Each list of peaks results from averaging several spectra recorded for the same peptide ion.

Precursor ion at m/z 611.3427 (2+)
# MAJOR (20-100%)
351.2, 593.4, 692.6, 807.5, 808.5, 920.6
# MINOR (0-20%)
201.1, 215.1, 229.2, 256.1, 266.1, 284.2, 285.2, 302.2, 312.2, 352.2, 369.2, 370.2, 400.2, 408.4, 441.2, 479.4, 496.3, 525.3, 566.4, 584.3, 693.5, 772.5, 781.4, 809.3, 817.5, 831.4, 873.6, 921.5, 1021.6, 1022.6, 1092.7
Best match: EATIDVNAL(+6)AAK
Probability: 99%
PTMs: a heavy SILAC label on L9 | Formula: C46[13C]6H90N14O19 | Calculated mass: 1220.6708 Da | Cleavages seen: 8 of 11 | Protein: Periplasmic chaperone PpiD (ppiD, P0ADY1) | Protein's organism: Escherichia coli
Fragment ions:
y(4): 408.4
y(5) +A: 479.4
y(6) +N: 593.4
y(7) +V: 692.6
y(8) +D: 807.5
y(9) +I: 920.6
y(10) +T: 1021.6
y(11) +A: 1092.7
b(2) +EA: 201.1
b(3) +T: 302.2
b(3)-H2O: 284.2
y(7) iso1: 693.5
y(8) iso1: 808.5
y(9) iso1: 921.5
y(10) iso1: 1022.6

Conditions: The sample comes from Escherichia coli. Peptides were fragmented with HCD. The fragment scans are low resolution (about ±0.5 m/z).